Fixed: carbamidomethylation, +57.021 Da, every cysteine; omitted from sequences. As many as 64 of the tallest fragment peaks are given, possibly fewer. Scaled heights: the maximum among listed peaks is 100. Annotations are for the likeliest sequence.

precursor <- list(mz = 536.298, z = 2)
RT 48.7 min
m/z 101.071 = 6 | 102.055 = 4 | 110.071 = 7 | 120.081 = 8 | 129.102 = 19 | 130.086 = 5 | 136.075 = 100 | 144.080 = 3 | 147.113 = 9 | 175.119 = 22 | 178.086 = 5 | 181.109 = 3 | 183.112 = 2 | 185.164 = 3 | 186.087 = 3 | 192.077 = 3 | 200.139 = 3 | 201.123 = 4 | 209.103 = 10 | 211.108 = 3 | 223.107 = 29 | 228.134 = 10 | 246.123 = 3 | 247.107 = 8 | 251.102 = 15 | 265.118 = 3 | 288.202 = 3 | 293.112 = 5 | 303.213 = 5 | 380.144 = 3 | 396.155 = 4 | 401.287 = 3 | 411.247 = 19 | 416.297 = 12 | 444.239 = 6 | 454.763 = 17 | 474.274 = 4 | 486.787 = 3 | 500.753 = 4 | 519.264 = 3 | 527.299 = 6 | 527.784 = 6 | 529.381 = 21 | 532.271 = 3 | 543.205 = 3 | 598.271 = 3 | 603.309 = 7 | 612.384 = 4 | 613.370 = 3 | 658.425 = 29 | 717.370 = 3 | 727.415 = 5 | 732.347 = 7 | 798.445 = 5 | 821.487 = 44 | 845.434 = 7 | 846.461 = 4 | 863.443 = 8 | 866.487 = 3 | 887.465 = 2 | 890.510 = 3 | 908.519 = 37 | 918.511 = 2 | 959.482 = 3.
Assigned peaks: 175.119 y1, 303.213 y2, 416.297 y3, 529.381 y4, 658.425 y5, 821.487 y6, 411.247 y6^2, 908.519 y7, 454.763 y7^2, 251.102 b2, 543.205 b4, 890.510 y7-H2O, 396.155 b3-H2O, 223.107 a2, 527.784 p-NH3^2, 265.118 int YE-CO, 293.112 int YE, 380.144 int SYE, 102.055 imm(E), 136.075 imm(Y)
Candidate: YSYEILKR, 0.90
Modifications: none
Elemental formula: C50H78N12O14
Calculated mass: 1070.5760 Da
Matched intensity: 64%
Bonds covered: 7 of 7
Stretches of unproven order: none

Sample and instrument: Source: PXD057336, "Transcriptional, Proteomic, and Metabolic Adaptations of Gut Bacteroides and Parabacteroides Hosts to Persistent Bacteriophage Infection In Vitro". The digestion used trypsin. Spectra were acquired by HCD fragmentation; the instrument was Orbitrap Exploris 480.